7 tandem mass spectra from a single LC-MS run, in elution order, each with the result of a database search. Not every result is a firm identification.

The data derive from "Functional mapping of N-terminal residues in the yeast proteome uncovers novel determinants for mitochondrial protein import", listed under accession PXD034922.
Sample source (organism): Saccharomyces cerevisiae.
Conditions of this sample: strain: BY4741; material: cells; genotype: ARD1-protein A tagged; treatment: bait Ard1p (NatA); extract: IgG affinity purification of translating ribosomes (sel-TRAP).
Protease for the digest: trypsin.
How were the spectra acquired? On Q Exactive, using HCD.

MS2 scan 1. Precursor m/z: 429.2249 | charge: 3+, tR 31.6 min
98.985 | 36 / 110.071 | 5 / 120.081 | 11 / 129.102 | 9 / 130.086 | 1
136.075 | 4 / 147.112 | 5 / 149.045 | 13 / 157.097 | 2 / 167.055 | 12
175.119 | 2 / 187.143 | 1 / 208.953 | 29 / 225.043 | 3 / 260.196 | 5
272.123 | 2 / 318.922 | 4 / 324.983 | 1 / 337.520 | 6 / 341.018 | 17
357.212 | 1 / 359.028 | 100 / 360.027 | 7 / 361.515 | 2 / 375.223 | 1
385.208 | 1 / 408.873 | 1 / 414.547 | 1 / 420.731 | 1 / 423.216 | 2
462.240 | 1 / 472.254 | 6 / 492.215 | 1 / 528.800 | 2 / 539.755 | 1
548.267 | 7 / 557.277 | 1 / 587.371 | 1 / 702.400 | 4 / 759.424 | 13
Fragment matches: none made
Likeliest peptide: no peptide assigned

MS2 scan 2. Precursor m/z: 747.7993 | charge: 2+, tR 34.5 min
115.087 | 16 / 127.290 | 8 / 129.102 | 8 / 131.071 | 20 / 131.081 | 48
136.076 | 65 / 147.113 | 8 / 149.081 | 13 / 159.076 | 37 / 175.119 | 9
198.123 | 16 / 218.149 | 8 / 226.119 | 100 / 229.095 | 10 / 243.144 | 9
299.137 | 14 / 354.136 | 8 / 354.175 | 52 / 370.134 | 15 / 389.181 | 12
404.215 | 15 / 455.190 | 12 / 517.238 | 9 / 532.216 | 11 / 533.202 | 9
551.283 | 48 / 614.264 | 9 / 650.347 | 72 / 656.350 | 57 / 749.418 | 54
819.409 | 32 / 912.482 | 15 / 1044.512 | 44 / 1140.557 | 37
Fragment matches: none made
Likeliest peptide: no confident match

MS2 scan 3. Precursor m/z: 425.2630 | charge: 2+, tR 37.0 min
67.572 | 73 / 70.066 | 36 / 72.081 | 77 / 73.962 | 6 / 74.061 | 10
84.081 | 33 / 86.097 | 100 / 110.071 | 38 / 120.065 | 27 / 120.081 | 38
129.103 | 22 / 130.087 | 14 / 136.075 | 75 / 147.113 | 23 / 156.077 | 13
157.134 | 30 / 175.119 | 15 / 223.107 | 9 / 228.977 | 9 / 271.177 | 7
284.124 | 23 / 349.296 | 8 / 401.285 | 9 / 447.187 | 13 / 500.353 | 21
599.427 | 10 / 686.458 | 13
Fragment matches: 175.119 is y1 +R | 401.285 is y3 +IL | 500.353 is y4 +V | 599.427 is y5 +V | 686.458 is y6 +S | 271.177 is y2-NH3 | 223.107 is a2 | 72.081 is imm V | 86.097 is imm L/I | 136.075 is imm Y
Likeliest peptide: YSVVILR
Estimated confidence: good, 90%
Molecular formula: C40H68N10O10
Cleavages seen: 5 of 6

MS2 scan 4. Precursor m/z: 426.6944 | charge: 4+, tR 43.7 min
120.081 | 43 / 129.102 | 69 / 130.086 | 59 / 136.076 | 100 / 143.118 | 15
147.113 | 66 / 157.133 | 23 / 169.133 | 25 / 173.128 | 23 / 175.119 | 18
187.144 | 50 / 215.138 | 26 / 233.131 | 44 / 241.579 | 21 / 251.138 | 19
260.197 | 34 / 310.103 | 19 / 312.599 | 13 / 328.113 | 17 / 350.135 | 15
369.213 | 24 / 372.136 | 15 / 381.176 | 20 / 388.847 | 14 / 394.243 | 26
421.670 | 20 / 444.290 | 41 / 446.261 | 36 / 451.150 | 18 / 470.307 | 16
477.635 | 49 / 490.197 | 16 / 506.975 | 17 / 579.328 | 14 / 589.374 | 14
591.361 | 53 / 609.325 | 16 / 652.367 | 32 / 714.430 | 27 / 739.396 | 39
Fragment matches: none made
Likeliest peptide: no peptide assigned

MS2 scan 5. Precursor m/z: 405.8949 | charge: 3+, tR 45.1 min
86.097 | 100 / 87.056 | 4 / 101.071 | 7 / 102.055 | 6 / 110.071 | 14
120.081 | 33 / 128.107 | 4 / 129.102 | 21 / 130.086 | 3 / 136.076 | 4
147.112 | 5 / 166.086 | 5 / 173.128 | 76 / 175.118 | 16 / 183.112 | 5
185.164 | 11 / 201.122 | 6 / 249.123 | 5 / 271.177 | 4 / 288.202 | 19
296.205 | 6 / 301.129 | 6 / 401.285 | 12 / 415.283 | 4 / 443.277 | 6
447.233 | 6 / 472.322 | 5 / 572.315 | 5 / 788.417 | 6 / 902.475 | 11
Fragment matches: 147.112 is y1 +K | 447.233 is y3 +HY | 902.475 is y7 | 201.122 is b2 +TV | 129.102 is y1-H2O | 130.086 is y1-NH3 | 183.112 is b2-H2O | 173.128 is a2 | 301.129 is int. HY | 86.097 is imm L/I | 87.056 is imm N | 110.071 is imm H | 136.076 is imm Y
Likeliest peptide: TVINDLLHYK
Estimated confidence: good, 85%
Molecular formula: C56H90N14O16
Cleavages seen: 4 of 9

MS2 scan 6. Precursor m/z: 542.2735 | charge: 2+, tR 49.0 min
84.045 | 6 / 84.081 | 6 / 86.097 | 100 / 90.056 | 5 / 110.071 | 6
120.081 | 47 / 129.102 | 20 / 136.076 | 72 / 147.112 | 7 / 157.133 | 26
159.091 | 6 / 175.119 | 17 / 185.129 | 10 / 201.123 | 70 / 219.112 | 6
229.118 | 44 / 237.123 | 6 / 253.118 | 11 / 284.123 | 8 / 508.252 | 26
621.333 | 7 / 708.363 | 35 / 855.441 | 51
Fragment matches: 175.119 is y1 +R | 508.252 is y4 +GFE | 621.333 is y5 +I | 708.363 is y6 +S | 855.441 is y7 +F | 229.118 is b2 +VE | 201.123 is a2 | 84.045 is imm E-H2O | 86.097 is imm L/I | 120.081 is imm F
Likeliest peptide: VEFSIGFER
Estimated confidence: fair, 80%

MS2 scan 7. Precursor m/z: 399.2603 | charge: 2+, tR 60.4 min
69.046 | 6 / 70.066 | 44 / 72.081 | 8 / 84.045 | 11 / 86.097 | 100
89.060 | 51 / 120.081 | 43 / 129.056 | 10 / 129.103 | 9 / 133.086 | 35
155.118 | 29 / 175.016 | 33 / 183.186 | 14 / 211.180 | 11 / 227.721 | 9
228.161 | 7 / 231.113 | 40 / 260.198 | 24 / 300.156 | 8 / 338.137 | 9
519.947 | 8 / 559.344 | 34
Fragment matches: none made
Likeliest peptide: unassigned